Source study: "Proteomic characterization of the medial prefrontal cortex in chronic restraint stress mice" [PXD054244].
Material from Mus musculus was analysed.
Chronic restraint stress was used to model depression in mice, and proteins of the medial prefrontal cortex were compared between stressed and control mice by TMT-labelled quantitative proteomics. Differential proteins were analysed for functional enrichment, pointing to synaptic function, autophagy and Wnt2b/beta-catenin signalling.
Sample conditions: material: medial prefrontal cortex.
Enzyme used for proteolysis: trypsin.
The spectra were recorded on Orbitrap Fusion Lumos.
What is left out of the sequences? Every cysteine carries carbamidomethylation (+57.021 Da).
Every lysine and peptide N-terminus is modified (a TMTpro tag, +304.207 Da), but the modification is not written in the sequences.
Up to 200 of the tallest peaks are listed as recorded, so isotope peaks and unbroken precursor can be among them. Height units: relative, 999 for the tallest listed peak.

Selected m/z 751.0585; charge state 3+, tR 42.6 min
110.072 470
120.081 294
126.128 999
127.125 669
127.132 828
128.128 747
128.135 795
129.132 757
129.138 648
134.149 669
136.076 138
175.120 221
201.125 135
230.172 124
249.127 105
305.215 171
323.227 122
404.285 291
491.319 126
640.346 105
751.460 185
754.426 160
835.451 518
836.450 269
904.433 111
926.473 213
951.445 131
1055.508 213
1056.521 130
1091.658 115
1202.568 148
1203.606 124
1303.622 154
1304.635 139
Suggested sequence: VSTQDLTFEGDLSHIER
Probability correct: 99%
Calculated monoisotopic mass: 2250.1453 Da
Precursor mass error: +3.7 ppm
Matched intensity: 88%
Cleavages seen: 9 of 16
Neutral mass: 2250.154 Da
Fragment matches:
126.128,reporter
127.132,reporter
128.135,reporter
129.132,reporter
128.128,reporter
127.125,reporter
134.149,reporter
129.138,reporter
835.451,b5
110.072,H immonium
120.081,F immonium
404.285,b1
836.450,b5+i
175.120,y1
1055.508,y9
926.473,y8
305.215,intact tag
754.426,y6
1303.622,y11
1202.568,y10
1304.635,y11+i
201.125,int LS
491.319,b2
249.127,int TF